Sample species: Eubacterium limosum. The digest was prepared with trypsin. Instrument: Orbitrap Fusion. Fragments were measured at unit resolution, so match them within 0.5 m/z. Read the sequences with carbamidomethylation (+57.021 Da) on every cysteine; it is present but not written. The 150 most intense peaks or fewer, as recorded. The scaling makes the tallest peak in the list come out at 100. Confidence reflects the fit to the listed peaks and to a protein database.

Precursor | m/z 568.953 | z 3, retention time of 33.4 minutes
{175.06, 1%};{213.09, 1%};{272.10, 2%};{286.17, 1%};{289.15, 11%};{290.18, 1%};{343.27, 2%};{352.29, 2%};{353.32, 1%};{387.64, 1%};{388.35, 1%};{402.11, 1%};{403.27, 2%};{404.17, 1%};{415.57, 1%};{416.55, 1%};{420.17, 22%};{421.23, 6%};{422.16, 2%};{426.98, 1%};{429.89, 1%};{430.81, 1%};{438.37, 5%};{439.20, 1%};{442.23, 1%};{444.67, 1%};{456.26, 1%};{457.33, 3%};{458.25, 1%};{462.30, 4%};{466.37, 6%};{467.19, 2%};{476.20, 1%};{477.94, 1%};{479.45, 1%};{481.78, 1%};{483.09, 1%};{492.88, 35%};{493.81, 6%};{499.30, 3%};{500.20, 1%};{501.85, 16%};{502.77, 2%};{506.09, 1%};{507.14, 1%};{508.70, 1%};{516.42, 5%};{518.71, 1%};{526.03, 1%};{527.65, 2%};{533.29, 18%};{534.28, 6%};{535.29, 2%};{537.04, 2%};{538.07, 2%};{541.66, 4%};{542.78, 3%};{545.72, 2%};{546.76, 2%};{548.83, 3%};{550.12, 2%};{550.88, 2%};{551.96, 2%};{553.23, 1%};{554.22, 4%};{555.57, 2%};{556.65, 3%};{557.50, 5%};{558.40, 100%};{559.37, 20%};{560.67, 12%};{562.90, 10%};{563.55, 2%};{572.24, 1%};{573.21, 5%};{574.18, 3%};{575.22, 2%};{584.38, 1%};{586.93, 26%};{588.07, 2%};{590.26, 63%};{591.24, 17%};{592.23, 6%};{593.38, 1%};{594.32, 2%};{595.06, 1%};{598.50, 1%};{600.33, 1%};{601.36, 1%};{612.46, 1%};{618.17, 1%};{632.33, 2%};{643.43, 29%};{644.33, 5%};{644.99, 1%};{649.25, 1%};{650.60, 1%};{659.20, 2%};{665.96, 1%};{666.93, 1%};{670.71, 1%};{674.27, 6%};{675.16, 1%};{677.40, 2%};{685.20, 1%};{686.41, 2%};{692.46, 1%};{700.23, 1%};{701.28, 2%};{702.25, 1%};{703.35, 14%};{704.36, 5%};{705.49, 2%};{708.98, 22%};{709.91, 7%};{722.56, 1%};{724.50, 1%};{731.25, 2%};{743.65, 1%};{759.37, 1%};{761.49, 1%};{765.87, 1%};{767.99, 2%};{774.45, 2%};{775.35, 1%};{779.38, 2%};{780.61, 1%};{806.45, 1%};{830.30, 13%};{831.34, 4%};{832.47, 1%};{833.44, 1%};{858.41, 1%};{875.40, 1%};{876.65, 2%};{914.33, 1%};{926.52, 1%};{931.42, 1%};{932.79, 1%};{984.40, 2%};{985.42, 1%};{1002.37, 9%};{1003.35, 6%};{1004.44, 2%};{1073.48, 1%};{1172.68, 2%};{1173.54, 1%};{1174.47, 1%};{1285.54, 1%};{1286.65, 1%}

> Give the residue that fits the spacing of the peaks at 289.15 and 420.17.
Gap 131.02: methionine (M), residue mass 131.04.

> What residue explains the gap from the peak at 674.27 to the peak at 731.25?
Difference 56.98, in line with glycine (G) (residue mass 57.02).

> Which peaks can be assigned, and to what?
289.15 (y2), 420.17 (y3), 533.29 (y4), 590.26 (y5), 703.35 (y6), 352.29 (y6^2), 774.45 (y7), 438.37 (y8^2), 516.42 (y10^2), 575.22 (b5), 674.27 (b6), 731.25 (b7), 830.30 (b8), 466.37 (b9^2), 1002.37 (b10), 501.85 (b10^2), 558.40 (b11^2), 586.93 (b12^2), 643.43 (b13^2), 708.98 (b14^2), 272.10 (y2-17), 573.21 (y5-17), 457.33 (b9-18^2), 492.88 (b10-18^2), 562.90 (p-18^3), 421.23 (y3 M+1), 534.28 (y4 M+1), 591.24 (y5 M+1), 675.16 (b6 M+1), 704.36 (y6 M+1), 775.35 (y7 M+1), 831.34 (b8 M+1), 1003.35 (b10 M+1)

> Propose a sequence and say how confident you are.
- ACDEVVGVTALGLMNR [confident, 99%]